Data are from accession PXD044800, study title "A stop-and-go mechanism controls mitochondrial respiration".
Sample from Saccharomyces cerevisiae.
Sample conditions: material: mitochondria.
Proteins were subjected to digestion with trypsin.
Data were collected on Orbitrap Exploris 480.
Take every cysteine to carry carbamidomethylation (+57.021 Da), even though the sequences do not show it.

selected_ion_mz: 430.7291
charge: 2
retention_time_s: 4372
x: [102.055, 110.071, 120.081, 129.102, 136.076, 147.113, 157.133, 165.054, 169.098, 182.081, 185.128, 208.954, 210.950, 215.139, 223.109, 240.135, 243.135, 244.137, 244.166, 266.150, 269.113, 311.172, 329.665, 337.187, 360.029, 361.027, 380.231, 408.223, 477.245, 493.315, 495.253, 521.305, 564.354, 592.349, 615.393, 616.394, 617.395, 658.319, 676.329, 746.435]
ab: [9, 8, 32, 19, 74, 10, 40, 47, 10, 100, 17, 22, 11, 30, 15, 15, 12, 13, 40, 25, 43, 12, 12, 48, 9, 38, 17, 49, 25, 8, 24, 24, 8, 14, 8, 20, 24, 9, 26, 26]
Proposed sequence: LAPPAAASY (prob. 98%)
Molecular formula: C40H61N9O12; Precursor mass error: -0.4 ppm; Share of listed intensity explained: 54%; From protein: Protein MMF1, mitochondrial (MMF1, P40185); Order taken from the database: L1-A2, P3-A6
Peaks accounted for:
immonium Y 136.076
a2 157.133
y1 182.081
b2 185.128
int PAA 240.135
int APP 266.150
y2 269.113
int PAAA 311.172
int APPA 337.187
int PPAAA 408.223
a6 493.315
int PPAAAS 495.253
b6 521.305
a7 564.354
b7 592.349
y7-H2O 658.319
y7 676.329